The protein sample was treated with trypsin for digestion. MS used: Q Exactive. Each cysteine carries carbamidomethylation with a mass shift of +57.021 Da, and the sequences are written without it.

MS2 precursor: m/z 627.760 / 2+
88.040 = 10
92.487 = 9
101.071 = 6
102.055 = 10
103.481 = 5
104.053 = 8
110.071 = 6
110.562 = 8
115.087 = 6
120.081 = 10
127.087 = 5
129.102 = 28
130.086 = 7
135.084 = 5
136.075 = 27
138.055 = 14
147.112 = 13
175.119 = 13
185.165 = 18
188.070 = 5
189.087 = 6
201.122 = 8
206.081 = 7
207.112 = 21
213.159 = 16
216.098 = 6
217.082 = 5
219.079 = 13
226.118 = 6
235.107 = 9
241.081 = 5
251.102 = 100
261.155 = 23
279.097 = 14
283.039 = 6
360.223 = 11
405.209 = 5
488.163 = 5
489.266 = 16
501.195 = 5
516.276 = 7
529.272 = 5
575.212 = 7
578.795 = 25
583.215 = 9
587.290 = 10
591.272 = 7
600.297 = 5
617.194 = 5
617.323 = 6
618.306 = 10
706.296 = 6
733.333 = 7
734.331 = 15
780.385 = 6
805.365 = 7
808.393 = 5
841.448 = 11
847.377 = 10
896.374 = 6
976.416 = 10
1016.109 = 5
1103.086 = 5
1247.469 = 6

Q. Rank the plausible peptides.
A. DYENDEEVNK (99%)

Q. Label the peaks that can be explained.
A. {"a(2)": 251.10, "y(1)-H2O": 129.10, "imm(Y)": 136.08, "y(2)": 261.16, "y(4)": 489.27, "b(2)": 279.10, "y(1)": 147.11, "y(3)": 360.22, "y(8)": 976.42, "imm(E)": 102.06, "y(7)": 847.38, "y(5)": 618.31, "a(1)": 88.04, "y(6)": 733.33, "y(1)-NH3": 130.09, "y(5)-H2O": 600.30, "internal ENDE": 488.16}

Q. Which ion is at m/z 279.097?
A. The peak at m/z 279.097 is the ion b(2), which here means the first 2 residues (DY), charge 1+.

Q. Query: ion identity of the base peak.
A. Peak at m/z 251.102, assigned a(2): the first 2 residues (DY), charge 1+, minus CO.